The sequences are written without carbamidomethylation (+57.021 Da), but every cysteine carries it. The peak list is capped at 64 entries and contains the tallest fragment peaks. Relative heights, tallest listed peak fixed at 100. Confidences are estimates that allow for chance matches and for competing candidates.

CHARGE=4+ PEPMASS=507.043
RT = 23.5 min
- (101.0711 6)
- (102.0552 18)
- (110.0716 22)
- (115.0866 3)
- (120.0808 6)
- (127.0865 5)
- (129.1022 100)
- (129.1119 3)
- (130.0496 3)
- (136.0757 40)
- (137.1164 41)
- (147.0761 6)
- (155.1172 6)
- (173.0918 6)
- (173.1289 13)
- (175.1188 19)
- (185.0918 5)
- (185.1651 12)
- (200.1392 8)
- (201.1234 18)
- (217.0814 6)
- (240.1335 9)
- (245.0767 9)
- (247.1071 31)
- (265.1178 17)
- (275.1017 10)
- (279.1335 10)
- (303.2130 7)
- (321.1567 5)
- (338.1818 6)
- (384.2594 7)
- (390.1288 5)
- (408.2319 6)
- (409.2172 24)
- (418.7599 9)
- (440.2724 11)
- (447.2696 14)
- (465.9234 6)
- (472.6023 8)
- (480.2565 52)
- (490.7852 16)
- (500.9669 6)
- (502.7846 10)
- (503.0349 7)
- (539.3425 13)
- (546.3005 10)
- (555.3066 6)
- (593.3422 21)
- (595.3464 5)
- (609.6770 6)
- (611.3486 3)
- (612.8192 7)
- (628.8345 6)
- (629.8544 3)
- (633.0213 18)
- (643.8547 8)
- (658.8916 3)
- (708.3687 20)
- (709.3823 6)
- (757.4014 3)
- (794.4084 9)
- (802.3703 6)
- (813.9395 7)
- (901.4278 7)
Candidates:
* KAAKLKEKYEKDIAAYR | almost certain
Mods: none
Elemental formula: C92H153N25O26
Calculated monoisotopic mass: 2024.1419 Da
Matched intensity: 36%
Bonds covered: 12 of 16
Neutral mass: 2024.143 Da
Order taken from the database: A3-K4, K6-E7, K8-E10
Labelled peaks: {"immonium E": 102.0552, "b3-H2O^2": 127.0865, "immonium R": 129.1119, "immonium Y": 136.0757, "y1": 175.1188, "b2": 200.1392, "y2-NH3": 321.1567, "y2": 338.1818, "int AAKL": 384.2594, "y3": 409.2172, "y4": 480.2565, "parent-NH3^4": 502.7846, "parent-NH3^4 M+1": 503.0349, "y5": 593.3422, "b10^2": 595.3464, "y10^2": 628.8345, "y16^3": 633.0213, "y6": 708.3687, "y12^2": 757.4014, "y13^2": 813.9395}

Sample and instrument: Material from Homo sapiens was analysed. Conditions of this sample: strain: MCF-7; material: cell lysate; method: SILAC, Q Exactive; silac pair: MCF-7 vs MCF-7 control. Protease: trypsin. Fragmentation was carried out by HCD.